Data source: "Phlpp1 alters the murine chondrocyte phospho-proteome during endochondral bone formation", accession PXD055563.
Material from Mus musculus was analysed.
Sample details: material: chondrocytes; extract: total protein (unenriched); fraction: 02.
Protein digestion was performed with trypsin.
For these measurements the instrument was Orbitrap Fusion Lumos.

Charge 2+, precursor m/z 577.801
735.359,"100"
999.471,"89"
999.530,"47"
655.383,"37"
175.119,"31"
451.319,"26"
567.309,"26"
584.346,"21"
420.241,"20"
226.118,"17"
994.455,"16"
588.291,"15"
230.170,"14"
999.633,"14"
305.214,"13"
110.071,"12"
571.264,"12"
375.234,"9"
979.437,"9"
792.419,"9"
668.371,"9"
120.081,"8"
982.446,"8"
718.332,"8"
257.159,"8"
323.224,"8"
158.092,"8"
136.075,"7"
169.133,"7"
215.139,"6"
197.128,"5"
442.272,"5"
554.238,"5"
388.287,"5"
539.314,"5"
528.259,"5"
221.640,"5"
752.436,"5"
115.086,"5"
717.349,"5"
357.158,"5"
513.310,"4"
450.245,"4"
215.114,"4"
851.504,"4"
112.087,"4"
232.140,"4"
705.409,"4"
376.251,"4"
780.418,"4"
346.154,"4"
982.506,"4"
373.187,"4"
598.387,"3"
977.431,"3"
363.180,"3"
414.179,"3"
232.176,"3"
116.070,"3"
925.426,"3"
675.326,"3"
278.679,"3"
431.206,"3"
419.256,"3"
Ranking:
- (+304.21)-DFPQMGR (99%)
Mods: a TMTpro tag on the N-terminus; Formula: C44[13C]7H80N12[15N]2O14S; Theoretical neutral mass: 1153.5875 Da; Measured neutral mass: 1153.587 Da; Order not shown by the fragments: P3-Q4
What each peak is:
735.359,"100" [y6]
999.471,"89" [?]
999.530,"47" [?]
655.383,"37" [?]
175.119,"31" [y1]
451.319,"26" [?]
567.309,"26" [b2]
584.346,"21" [?]
420.241,"20" [b1]
226.118,"17" [?]
994.455,"16" [?]
588.291,"15" [y5]
230.170,"14" [?]
999.633,"14" [?]
305.214,"13" [whole tag]
110.071,"12" [?]
571.264,"12" [y5-NH3]
375.234,"9" [?]
979.437,"9" [?]
792.419,"9" [b4]
668.371,"9" [?]
120.081,"8" [imm(F)]
982.446,"8" [?]
718.332,"8" [y6-NH3]
257.159,"8" [?]
323.224,"8" [?]
158.092,"8" [y1-NH3]
136.075,"7" [?]
169.133,"7" [?]
215.139,"6" [?]
197.128,"5" [?]
442.272,"5" [?]
554.238,"5" [?]
388.287,"5" [?]
539.314,"5" [a2]
528.259,"5" [?]
221.640,"5" [?]
752.436,"5" [?]
115.086,"5" [?]
717.349,"5" [?]
357.158,"5" [PQM internal]
513.310,"4" [?]
450.245,"4" [?]
215.114,"4" [y2-NH3]
851.504,"4" [?]
112.087,"4" [imm(R-NH3)]
232.140,"4" [y2]
705.409,"4" [?]
376.251,"4" [?]
780.418,"4" [?]
346.154,"4" [y3-NH3]
982.506,"4" [?]
373.187,"4" [FPQ internal]
598.387,"3" [?]
977.431,"3" [?]
363.180,"3" [y3]
414.179,"3" [PQMG internal]
232.176,"3" [?]
116.070,"3" [?]
925.426,"3" [?]
675.326,"3" [?]
278.679,"3" [?]
431.206,"3" [?]
419.256,"3" [?]